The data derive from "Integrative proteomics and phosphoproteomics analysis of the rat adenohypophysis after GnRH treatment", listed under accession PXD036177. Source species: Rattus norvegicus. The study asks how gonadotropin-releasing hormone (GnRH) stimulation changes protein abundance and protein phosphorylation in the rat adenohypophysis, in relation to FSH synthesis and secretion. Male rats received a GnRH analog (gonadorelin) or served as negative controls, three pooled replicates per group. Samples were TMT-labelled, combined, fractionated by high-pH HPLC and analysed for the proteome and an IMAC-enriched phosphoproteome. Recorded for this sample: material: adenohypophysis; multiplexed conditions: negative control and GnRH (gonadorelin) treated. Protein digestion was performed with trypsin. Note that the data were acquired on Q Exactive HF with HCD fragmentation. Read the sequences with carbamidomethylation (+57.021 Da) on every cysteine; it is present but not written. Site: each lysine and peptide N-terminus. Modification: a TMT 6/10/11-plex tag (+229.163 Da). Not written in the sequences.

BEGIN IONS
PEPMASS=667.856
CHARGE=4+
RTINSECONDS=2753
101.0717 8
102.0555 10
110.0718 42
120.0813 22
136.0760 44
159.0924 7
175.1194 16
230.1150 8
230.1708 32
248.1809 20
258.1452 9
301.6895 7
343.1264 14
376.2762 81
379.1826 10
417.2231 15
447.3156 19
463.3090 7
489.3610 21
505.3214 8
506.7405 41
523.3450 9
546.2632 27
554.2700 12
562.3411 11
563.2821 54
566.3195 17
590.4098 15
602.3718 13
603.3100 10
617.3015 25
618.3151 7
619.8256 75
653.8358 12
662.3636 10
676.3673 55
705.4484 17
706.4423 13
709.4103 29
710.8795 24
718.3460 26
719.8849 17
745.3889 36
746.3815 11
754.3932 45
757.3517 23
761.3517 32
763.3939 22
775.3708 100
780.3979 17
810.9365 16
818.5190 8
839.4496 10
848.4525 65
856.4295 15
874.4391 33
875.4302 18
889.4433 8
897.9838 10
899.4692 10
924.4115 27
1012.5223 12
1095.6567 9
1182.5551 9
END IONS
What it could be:
* STEPCAHLLISSIGVVGTAEQNR - 0.99
Modifications: only the fixed ones
Chemical formula: C110[13C]4H191N32[15N]O38S
Intensity explained: 56%
Bonds covered: 14 of 22
Organism: Rattus norvegicus
Measured neutral mass: 2667.395 Da
Ion assignments: 101.0717 = immonium Q, 102.0555 = immonium E, 110.0718 = immonium H, 175.1194 = y1, 230.1150 = int. GTA, 230.1708 = intact tag, 258.1452 = int. SIG, 379.1826 = y7-H2O^2+, 417.2231 = y3, 506.7405 = b7^2+, 546.2632 = y4, 563.2821 = b8^2+, 617.3015 = y5, 619.8256 = b9^2+, 676.3673 = b10^2+, 710.8795 = b11-H2O^2+, 718.3460 = y6, 719.8849 = b11^2+, 754.3932 = b12-H2O^2+, 763.3939 = b12^2+, 775.3708 = y7, 810.9365 = b13-H2O^2+, 839.4496 = b14-H2O^2+, 848.4525 = b14^2+, 856.4295 = y8-H2O, 874.4391 = y8, 897.9838 = b15^2+, 1012.5223 = y10-H2O